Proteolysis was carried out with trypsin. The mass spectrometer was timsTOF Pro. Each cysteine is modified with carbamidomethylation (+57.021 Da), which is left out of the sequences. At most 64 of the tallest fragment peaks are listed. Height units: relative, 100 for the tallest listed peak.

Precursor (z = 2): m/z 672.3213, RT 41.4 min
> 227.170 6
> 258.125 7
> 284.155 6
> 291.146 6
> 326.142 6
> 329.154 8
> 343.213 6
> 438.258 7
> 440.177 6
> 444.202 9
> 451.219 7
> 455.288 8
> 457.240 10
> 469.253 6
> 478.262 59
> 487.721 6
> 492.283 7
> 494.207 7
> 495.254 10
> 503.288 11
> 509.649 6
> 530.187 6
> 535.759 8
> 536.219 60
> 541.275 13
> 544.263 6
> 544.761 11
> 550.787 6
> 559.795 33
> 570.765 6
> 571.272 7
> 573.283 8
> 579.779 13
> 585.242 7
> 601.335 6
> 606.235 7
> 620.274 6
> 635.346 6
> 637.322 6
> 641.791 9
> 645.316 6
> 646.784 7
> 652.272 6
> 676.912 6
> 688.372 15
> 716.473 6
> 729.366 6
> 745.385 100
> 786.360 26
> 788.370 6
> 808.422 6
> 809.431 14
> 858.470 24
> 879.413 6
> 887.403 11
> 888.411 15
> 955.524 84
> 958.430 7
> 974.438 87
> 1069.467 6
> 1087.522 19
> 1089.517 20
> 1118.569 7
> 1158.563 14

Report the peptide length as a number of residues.
12 residues in total.

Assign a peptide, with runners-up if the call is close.
GQALSTLHSCNR
Confidence: 99%

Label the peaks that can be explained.
974.438 -> y8+, 536.219 -> y4+, 786.360 -> y6+, 1087.522 -> y9+, 1158.563 -> y10+, 579.779 -> y10++, 887.403 -> y7+, 457.240 -> b5+, 444.202 -> y7++, 571.272 -> y10-NH3++, 487.721 -> y8++, 544.263 -> y9++, 808.422 -> b8+

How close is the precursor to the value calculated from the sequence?
Calculated m/z: 672.3279; error: -9.8 ppm.